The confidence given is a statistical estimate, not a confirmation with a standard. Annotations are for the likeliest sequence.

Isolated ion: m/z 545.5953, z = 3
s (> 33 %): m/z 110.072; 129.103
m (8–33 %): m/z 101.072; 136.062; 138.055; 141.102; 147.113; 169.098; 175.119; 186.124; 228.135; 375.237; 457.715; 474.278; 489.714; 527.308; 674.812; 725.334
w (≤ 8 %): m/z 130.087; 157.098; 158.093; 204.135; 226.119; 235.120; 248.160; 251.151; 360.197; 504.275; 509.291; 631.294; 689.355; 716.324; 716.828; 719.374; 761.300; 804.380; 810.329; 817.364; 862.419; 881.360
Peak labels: 175.119 (y1 +R); 375.237 (y3 +SI); 504.275 (y4 +E); 689.355 (y6 +NA); 804.380 (y7 +D); 631.294 (y11^2); 674.812 (y12^2 +S); 725.334 (y13^2 +T); 186.124 (b2 +GK); 158.093 (y1-17); 716.324 (y13-18^2); 716.828 (y13-17^2); 169.098 (b2-17)
First choice: GKTSGREDDNAESIR (99%)
PTMs: none
Chemical formula: C63H107N23O28
Calculated mass: 1633.7656 Da
Mass error: -0.9 ppm
Share of listed intensity explained: 29%
Bond coverage: 8 of 14
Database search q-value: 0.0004
Protein match: Uridylate kinase (NCU02812, Q7SEK2)
Residues: 278-292
Neutral mass: 1633.764 Da
Order not fixed by the main ion series: G1-K2, G5-D8, N10-A11, S13-I14

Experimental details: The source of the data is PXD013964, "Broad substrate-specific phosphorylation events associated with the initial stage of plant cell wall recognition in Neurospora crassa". The sample comes from Neurospora crassa. Sample details: strain: FGSC 2489; genotype: wild type; medium: Vogel's salts, pre-grown on 2% sucrose; treatment: cellobiose; dose: 0.5%; time: 2 minute. Peptides were generated by digestion with trypsin. The measurements were made on Q Exactive.